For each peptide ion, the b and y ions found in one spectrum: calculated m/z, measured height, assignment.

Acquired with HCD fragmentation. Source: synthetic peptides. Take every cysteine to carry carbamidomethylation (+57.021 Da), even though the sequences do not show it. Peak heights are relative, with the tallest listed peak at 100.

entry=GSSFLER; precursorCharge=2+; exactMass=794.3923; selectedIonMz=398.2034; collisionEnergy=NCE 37
145.061/14 <b2>
175.119/71 <y1>
282.661/1 <y4++>
304.162/37 <y2>
417.246/100 <y3>
564.314/41 <y4>
651.346/35 <y5>

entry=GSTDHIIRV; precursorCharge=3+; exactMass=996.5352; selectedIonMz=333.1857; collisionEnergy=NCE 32
118.086/9 <y1>
145.061/13 <b2>
274.187/19 <y2>
319.211/60 <y5++>
376.724/21 <y6++>
387.271/83 <y3>
427.248/14 <y7++>
500.355/100 <y4>
637.414/31 <y5>
752.441/11 <y6>

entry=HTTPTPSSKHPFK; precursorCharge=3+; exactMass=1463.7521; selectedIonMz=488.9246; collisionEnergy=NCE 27
147.113/42 <y1>
219.111/11 <b4++>
239.114/39 <b2>
269.635/9 <b5++>
294.181/9 <y2>
340.162/22 <b3>
391.234/55 <y3>
464.256/100 <y8++>
514.780/8 <y9++>
528.293/21 <y4>
537.770/15 <b10++>
538.262/68 <b5>
563.306/19 <y10++>
613.830/51 <y11++>
659.831/36 <b12++>
664.354/39 <y12++>
743.420/25 <y6>
830.452/44 <y7>
927.505/64 <y8>

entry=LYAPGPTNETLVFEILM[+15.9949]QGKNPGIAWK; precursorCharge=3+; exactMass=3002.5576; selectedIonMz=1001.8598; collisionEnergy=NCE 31
147.113/17 <y1>
277.155/100 <b2>
333.192/30 <y2>
348.192/25 <b3>
404.229/33 <y3>
445.245/14 <b4>
502.266/4 <b5>
517.313/5 <y4>
549.806/3 <y10++>
623.324/9 <y11++>
671.388/50 <y6>
679.866/11 <y12++>
736.408/8 <y13++>
785.430/19 <y7>
800.929/3 <y14++>
874.464/15 <y15++>
923.998/10 <y16++>
970.547/26 <y9>
1031.064/13 <y18++>
1044.500/6 <b10>
1095.585/8 <y19++>
1098.605/13 <y10>
1152.606/11 <y20++>
1157.584/4 <b11>
1203.130/6 <y21++>
1245.641/10 <y11>
1251.657/12 <y22++>
1256.652/5 <b12>
1280.167/12 <y23++>
1328.694/34 <y24++>
1358.725/10 <y12>

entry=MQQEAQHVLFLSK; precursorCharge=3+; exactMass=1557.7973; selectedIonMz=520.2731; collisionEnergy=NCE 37
147.113/44 <y1>
234.145/100 <y2>
260.106/35 <b2>
347.229/36 <y3>
388.165/3 <b3>
422.258/19 <y7++>
486.287/1 <y8++>
494.297/35 <y4>
517.208/3 <b4>
521.806/9 <y9++>
586.327/6 <y10++>
588.245/2 <b5>
607.381/45 <y5>
650.356/4 <y11++>
706.450/23 <y6>
843.509/27 <y7>
971.567/5 <y8>
1042.604/8 <y9>
1065.515/7 <b9>
1171.647/4 <y10>

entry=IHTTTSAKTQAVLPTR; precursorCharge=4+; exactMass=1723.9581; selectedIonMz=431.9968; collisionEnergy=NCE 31
175.119/19 <y1>
187.113/13 <y3++>
243.655/2 <y4++>
251.150/26 <b2>
276.167/8 <y2>
352.198/5 <b3>
373.219/100 <y3>
453.246/12 <b4>
471.256/1 <b9++>
486.303/36 <y4>
535.285/9 <b10++>
554.293/1 <b5>
570.804/16 <b11++>
585.372/4 <y5>
586.343/1 <y11++>
620.338/3 <b12++>
712.362/7 <b7>
840.457/2 <b8>
885.515/1 <y8>

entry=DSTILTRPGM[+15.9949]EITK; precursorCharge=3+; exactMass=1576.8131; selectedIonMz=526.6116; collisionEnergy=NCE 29
147.113/18 <y1>
203.066/13 <b2>
248.160/12 <y2>
304.114/7 <b3>
361.245/3 <y3>
396.202/1 <y7++>
417.198/3 <b4>
474.253/6 <y8++>
524.776/33 <y9++>
581.318/100 <y10++>
637.860/42 <y11++>
688.384/24 <y12++>
791.397/4 <y7>

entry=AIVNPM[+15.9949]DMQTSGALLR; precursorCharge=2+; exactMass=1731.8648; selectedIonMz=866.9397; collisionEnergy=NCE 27
175.119/5 <y1>
185.128/17 <b2>
284.197/9 <b3>
288.203/2 <y2>
398.240/6 <b4>
401.287/2 <y3>
529.346/4 <y5>
616.378/7 <y6>
668.323/100 <y12++>
717.425/9 <y7>
725.345/28 <y13++>
774.879/2 <y14++>
845.484/10 <y8>
976.524/10 <y9>
1091.551/10 <y10>
1238.587/2 <y11>
1335.640/41 <y12>
1449.682/11 <y13>
1548.751/2 <y14>

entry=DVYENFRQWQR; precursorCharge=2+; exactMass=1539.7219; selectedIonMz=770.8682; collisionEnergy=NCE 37
175.119/79 <y1>
215.103/46 <b2>
303.178/15 <y2>
378.166/7 <b3>
489.257/18 <y3>
507.209/5 <b4>
517.768/34 <y7++>
582.289/16 <y8++>
617.315/27 <y4>
663.821/8 <y9++>
713.355/100 <y10++>
924.421/7 <b7>
1052.480/6 <b8>
1238.559/7 <b9>
1366.617/7 <b10>